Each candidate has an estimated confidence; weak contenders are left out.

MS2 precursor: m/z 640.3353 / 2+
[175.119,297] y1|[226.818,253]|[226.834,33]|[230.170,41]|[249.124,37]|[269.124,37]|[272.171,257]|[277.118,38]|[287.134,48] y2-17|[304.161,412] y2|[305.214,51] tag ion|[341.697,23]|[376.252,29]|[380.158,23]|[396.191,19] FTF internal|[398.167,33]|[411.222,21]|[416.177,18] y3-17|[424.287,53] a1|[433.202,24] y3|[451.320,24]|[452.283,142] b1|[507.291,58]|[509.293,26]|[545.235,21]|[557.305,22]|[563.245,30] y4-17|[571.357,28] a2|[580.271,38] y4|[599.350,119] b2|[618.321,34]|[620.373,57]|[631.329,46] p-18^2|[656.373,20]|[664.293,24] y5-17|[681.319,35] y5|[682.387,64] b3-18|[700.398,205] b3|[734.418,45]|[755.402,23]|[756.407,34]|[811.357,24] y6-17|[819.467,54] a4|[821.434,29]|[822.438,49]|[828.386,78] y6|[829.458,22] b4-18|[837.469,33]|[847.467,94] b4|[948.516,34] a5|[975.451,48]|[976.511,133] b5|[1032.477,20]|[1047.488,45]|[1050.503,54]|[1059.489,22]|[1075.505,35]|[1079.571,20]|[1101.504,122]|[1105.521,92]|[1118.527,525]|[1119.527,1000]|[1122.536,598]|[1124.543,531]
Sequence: (tmtpro)-FFTFEER
Confidence in the match: firm
PTMs: a TMTpro tag on the N-terminus
Elemental formula: C55[13C]7H87N11[15N]2O16
Theoretical neutral mass: 1278.6569 Da
Cleavages seen: 6 of 6
Protein: Glycerol-3-phosphate dehydrogenase (glpD, Q6MR87)
Taxon: Bdellovibrio bacteriovorus
Precursor neutral mass: 1278.656 Da
Order not shown by the fragments: none

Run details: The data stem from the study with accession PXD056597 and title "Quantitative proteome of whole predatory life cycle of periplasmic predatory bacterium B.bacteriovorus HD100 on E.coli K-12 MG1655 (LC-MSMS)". Sample species: Bdellovibrio bacteriovorus HD100. Recorded for this sample: strain: HD100 and K-12 MG1655; material: cell pellet; genotype: wild type; medium: Ca/HEPES buffer. The digesting enzyme was trypsin. The spectra were recorded on Orbitrap Fusion Lumos.